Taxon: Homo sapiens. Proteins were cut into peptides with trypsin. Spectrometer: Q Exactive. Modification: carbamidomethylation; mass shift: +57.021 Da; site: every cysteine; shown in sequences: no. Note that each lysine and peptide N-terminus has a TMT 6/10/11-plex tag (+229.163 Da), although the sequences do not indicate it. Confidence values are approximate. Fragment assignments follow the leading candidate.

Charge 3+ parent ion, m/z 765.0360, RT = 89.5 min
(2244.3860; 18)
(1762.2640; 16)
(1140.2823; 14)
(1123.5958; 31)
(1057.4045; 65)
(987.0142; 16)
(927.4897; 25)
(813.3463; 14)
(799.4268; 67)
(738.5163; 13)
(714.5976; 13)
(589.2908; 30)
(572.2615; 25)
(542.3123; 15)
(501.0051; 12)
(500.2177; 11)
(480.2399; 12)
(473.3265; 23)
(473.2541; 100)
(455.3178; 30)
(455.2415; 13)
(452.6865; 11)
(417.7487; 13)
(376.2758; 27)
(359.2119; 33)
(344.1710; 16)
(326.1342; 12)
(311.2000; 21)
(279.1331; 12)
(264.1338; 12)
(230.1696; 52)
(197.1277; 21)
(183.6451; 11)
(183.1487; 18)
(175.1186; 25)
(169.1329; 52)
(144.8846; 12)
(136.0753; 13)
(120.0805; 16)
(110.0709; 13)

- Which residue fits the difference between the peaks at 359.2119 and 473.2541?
  gap=114.0422; residue=asparagine (N); residue mass=114.0429

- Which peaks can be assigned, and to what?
    175.1186 y(1)
  589.2908 y(4)
  799.4268 y(6)
  927.4897 y(7)
  1123.5958 y(9)
  359.2119 b(1)
  473.2541 b(2)
  1057.4045 b(6)
  344.1710 y(2)-17
  572.2615 y(4)-17
  455.2415 b(2)-18
  542.3123 a(3)
  169.1329 int PV-28
  197.1277 int PV
  136.0753 immonium Y
  230.1696 whole tag

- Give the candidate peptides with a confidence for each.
  ENPY(ph)EDIPVQPLPMWR
Chance of being right: 0.99
Close rivals: -

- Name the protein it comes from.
  DENN domain-containing protein 2C (DENND2C, Q68D51), residues 319 to 334.